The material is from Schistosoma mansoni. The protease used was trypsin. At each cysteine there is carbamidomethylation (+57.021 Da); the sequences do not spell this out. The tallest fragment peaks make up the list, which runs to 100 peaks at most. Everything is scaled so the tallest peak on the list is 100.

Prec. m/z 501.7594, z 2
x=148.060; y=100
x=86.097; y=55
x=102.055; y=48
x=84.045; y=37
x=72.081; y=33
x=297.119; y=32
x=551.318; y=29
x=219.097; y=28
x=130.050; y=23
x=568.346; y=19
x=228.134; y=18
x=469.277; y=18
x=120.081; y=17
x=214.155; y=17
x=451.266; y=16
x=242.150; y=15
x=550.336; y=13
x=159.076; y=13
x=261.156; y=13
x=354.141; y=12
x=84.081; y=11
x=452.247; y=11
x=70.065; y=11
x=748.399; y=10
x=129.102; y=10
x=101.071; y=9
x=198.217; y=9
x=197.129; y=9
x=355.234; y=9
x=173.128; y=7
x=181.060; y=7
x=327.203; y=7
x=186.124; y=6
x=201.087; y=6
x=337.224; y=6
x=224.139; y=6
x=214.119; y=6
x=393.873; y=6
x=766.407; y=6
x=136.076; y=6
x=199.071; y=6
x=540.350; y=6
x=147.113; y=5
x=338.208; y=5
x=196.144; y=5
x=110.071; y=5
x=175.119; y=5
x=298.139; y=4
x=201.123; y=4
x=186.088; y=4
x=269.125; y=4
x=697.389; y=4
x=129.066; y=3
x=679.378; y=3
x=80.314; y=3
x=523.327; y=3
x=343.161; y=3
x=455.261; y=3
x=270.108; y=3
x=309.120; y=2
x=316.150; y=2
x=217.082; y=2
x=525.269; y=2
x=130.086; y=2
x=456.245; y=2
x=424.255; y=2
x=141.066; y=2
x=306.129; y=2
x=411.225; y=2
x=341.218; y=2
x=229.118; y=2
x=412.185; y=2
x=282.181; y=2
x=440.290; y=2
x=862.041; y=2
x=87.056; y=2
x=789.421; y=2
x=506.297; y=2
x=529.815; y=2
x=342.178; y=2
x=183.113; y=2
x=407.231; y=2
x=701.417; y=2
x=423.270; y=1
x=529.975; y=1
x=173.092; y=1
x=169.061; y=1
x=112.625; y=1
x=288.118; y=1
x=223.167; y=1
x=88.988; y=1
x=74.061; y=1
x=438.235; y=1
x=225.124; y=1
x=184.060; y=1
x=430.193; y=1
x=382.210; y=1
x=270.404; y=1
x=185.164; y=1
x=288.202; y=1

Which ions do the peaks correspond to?
148.06 y1, 86.10 imm(L/I), 102.06 imm(E), 84.05 imm(E-H2O), 72.08 imm(V), 551.32 b5-NH3, 219.10 y2, 130.05 y1-H2O, 568.35 b5, 228.13 internal IN, 469.28 b4, 214.16 a2, 451.27 b4-H2O, 242.15 b2, 550.34 b5-H2O, 159.08 internal SA, 452.25 b4-NH3, 101.07 a1, 355.23 b3, 327.20 internal INV, 186.12 internal NV-CO, 201.09 y2-H2O, 337.22 b3-H2O, 224.14 b2-H2O, 214.12 internal NV, 766.41 b7-H2O, 199.07 internal ES-H2O, 540.35 a5, 338.21 b3-NH3, 298.14 internal VES-H2O, 201.12 internal VE-CO, 697.39 b6, 679.38 b6-H2O, 343.16 internal NVE, 316.15 internal VES, 217.08 internal ES, 456.25 internal INVE, 141.07 internal SA-H2O, 306.13 y3, 341.22 internal IIN, 229.12 internal VE, 440.29 internal IINV, 87.06 imm(N), 288.12 y3-H2O, 225.12 b2-NH3, 430.19 internal NVES

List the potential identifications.
1) QIINVESAE | 99%

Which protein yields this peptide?
Large ribosomal subunit protein eL31 (G4LWK0), residues 114 to 122.

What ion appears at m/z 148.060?
Peak m/z 148.060 -> y1: the last residue (E), charge 1+.

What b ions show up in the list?
b2, b3, b4, b5 and b6.

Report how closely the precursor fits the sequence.
Expected m/z 501.7587; deviation +1.3 ppm.